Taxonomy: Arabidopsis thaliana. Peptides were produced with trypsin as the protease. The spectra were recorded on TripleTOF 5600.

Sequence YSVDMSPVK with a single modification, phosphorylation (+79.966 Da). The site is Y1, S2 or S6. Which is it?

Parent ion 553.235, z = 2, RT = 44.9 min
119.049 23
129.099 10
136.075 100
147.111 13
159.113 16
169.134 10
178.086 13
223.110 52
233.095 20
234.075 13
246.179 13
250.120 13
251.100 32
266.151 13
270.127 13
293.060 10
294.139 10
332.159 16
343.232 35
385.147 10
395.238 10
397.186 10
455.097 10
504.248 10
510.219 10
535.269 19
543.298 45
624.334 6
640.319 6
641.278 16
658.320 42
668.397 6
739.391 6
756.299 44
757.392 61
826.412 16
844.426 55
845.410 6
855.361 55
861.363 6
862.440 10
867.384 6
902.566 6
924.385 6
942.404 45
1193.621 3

Take b2 at 251.100, y6 at 756.299 and y7 at 855.361: this evidence fits S6 and not S2. y6 at 756.299, y7 at 855.361 and y8 at 942.404 can be matched with the modification on S6, but not with it on Y1. The modification is located at S6, i.e. YSVDMS(ph)PVK.

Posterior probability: 0.99
Fragment matches:
136.075 immonium Y
147.111 y1
223.110 a2
233.095 b2-H2O
246.179 y2
251.100 b2
332.159 b3-H2O
343.232 y3
504.248 precursor-H3PO4++
543.298 y5-H3PO4
641.278 y5
658.320 y6-H3PO4
756.299 y6
757.392 y7-H3PO4
844.426 y8-H3PO4
855.361 y7
861.363 b8-H3PO4
924.385 y8-H2O
942.404 y8